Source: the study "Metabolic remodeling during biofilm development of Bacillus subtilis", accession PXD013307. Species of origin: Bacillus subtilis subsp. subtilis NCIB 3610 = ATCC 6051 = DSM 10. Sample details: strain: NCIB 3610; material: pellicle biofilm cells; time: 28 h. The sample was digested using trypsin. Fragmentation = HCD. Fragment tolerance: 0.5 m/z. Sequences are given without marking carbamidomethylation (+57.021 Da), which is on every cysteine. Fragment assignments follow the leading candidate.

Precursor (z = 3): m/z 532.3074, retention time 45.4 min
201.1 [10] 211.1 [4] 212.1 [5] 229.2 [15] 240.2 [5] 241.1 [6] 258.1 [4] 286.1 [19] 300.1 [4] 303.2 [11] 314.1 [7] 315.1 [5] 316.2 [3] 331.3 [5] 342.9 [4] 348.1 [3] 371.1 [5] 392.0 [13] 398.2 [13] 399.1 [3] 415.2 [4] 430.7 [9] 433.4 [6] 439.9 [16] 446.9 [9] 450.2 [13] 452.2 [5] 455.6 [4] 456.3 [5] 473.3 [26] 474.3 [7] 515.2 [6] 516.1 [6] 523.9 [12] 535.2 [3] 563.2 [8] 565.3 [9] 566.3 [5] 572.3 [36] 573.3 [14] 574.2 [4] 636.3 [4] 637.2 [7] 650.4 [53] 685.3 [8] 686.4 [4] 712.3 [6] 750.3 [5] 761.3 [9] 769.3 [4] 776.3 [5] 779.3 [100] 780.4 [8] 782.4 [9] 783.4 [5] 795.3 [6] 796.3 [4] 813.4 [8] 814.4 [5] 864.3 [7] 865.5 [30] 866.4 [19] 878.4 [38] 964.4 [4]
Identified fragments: y4 473.3 | y5 572.3 | y6 685.3 | y7 782.4 | y7++ 392.0 | b4 452.2 | b5 565.3 | b6 712.3 | b7 813.4 | b8++ 455.6 | y8-H2O 865.5 | b8-H2O++ 446.9 | y3-H2O or b7-H2O++ 398.2 | y4 13C 474.3 | y5 13C 573.3 | y6 13C 686.4 | y7 13C 783.4 | b7 13C 814.4 | y8-H2O 13C 866.4
Best hit: SVQHLFTPIVGQLR
Posterior probability: 99%
Other possibilities: -
Modifications: none
Chemical formula: C73H119N21O19
Calculated mass: 1593.8991 Da
Matched intensity: 33%
Bond coverage: 7 of 13
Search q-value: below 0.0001
Source protein: Isochorismate synthase MenF (menF, P23973)
Residues the ladder does not order: S1-H4, G11-R14